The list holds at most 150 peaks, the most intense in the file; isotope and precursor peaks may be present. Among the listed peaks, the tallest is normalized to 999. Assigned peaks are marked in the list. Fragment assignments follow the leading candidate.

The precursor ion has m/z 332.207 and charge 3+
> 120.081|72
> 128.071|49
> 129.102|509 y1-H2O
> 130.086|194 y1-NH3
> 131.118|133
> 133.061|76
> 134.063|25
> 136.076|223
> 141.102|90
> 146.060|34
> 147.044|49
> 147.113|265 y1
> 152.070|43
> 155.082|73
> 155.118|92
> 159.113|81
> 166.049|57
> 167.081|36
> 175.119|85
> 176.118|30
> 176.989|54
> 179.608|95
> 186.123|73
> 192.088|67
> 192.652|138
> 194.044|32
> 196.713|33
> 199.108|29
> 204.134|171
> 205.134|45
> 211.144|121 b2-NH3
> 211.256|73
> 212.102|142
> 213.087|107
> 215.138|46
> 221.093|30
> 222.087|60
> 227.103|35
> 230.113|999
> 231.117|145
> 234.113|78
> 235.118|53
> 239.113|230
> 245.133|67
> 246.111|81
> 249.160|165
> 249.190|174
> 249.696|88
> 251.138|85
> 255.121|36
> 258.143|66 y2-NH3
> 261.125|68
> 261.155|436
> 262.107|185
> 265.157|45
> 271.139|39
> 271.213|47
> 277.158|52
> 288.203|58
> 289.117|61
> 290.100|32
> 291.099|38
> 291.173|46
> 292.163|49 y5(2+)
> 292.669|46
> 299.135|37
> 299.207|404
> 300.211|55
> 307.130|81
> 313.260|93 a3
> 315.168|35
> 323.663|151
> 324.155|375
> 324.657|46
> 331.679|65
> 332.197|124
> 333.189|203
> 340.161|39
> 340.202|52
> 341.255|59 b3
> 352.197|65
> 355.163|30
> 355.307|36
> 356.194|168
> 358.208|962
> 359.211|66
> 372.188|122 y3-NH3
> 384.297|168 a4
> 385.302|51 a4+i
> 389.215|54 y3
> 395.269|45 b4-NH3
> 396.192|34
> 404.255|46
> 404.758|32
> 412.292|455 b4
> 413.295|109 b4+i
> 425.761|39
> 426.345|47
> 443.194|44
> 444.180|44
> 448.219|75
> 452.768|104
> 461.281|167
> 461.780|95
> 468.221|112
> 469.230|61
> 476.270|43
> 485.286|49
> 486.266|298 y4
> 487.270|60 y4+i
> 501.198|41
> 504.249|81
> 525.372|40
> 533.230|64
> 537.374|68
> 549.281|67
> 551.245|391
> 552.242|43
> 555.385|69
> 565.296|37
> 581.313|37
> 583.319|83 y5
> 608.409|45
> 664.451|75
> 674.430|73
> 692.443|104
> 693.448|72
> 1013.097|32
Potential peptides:
1. KVLAPPNQK (prob. 0.95)
Mods: none | Calculated monoisotopic mass: 993.5971 Da | Share of listed intensity explained: 20% | Bonds covered: 5 of 8 | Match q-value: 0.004 | Protein match: PsbP-like protein 1, chloroplastic (PPL1, P82538) | Position in protein: 149-157 | Taxon: Arabidopsis thaliana | Neutral mass: 993.599 Da | Residues whose order the peaks leave open: K1-L3, N7-Q8

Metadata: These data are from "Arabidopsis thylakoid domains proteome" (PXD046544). Species: Arabidopsis thaliana. Sample conditions: strain: Col-0; genotype: wild type; material: thylakoid grana fraction. Digestion protease: trypsin. Instrument: Q Exactive (fragmentation by HCD).